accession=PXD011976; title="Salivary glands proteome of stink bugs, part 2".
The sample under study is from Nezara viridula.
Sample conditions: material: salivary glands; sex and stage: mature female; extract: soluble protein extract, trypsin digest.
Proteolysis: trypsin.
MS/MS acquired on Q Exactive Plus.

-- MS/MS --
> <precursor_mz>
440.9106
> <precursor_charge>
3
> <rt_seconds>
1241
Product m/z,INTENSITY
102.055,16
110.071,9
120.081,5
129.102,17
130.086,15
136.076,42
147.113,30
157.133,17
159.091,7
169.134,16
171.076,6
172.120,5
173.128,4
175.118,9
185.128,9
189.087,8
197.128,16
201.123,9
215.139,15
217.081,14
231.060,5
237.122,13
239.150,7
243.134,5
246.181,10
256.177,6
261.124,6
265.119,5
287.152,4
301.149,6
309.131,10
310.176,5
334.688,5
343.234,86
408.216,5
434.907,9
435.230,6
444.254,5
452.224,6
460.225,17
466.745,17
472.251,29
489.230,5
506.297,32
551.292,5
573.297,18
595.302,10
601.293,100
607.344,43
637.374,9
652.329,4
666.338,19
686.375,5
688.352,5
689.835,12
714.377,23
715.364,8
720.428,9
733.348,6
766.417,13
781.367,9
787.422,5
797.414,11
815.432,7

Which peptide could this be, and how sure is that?
1. VRSEELTYPVK	0.99

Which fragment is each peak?
immonium E 102.055
b2-NH3^2+ 120.081
y1-H2O 129.102
y1-NH3 130.086
immonium Y 136.076
y1 147.113
int PV-CO 169.134
y3^2+ 172.120
int SE-CO 189.087
int PV 197.128
int LT 215.139
int SE 217.081
int TY-CO 237.122
b2-NH3 239.150
int EL 243.134
y2 246.181
b2 256.177
int YP 261.124
int TY 265.119
b5^2+ 301.149
y3 343.234
b7^2+ 408.216
p-H2O^3+ 434.907
p-NH3^3+ 435.230
a4 444.254
b4 472.251
y4 506.297
a5 573.297
b5 601.293
y5 607.344
b6 714.377
y6 720.428
b7-H2O 797.414
b7 815.432

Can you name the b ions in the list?
b2, b4, b5, b6 and b7.

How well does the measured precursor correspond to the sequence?
Theoretical m/z 440.9101; mass error +1.1 ppm.

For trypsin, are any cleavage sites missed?
The number of missed sites is 1: after R2.